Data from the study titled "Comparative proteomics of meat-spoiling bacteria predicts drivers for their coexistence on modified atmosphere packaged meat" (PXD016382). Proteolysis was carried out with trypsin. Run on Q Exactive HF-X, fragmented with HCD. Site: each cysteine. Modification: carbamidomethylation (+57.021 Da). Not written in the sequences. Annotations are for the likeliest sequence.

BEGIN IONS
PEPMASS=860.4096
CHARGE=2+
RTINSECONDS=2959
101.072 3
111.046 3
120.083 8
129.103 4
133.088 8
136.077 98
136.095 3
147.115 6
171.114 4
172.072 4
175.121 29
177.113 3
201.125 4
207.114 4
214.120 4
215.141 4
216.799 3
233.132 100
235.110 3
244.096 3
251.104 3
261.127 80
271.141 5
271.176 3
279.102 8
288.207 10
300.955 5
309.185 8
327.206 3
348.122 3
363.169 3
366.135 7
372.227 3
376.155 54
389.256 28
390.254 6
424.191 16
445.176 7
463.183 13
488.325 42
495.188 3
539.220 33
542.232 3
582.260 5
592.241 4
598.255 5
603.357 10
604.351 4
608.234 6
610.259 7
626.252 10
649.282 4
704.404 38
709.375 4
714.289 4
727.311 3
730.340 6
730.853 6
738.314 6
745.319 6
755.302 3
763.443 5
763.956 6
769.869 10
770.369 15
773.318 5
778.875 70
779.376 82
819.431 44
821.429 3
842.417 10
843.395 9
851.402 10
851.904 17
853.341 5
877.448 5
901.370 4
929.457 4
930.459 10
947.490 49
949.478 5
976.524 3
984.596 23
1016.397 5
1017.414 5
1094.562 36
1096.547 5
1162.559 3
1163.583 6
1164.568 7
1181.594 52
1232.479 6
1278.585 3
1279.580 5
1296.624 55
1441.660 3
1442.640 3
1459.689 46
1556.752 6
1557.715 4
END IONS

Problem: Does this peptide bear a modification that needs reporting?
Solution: No modifications to list.

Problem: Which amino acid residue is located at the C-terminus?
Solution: Arginine, written R.

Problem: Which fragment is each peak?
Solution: 175.121: y1+ | 288.207: y2+ | 389.256: y3+ | 488.325: y4+ | 603.357: y5+ | 704.404: y6+ | 819.431: y7+ | 947.490: y8+ | 1094.562: y9+ | 1181.594: y10+ | 1296.624: y11+ | 1459.689: y12+ | 1556.752: y13+ | 778.875: y13++ | 261.127: b2+ | 424.191: b3+ | 539.220: b4+ | 626.252: b5+ | 773.318: b6+ | 1232.479: b10+ | 271.176: y2-NH3+ | 372.227: y3-NH3+ | 930.459: y8-NH3+ | 1163.583: y10-H2O+ | 1164.568: y10-NH3+ | 769.869: y13-H2O++ | 770.369: y13-NH3++ | 233.132: a2+ | 598.255: a5+ | 851.402: prec-H2O++ | 201.125: VT internal | 207.114: SF-CO internal | 215.141: TL internal | 235.110: SF internal | 244.096: QD internal | 251.104: YD-CO internal | 279.102: YD internal | 348.122: YDS-H2O internal | 363.169: SFQ internal | 366.135: YDS internal | 376.155: PYD internal | 610.259: PYDSF internal | 738.314: PYDSFQ internal | 101.072: Imm-Q | 120.083: Imm-F | 136.077: Imm-Y | 779.376: y13++ 13C | 851.904: prec-H2O++ 13C

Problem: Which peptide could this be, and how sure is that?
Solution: YPYDSFQDTDVTLR
Estimated confidence: very high, 99%

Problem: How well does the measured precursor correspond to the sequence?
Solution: The deviation from the calculated m/z of 860.3967 is +15.0 ppm.

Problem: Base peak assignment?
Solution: m/z 233.132 is a2+: the first 2 residues (YP), charge 1+, minus CO.

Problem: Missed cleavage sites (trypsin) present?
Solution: Zero missed sites.

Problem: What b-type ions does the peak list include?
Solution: b2, b3, b4, b5, b6 and b10.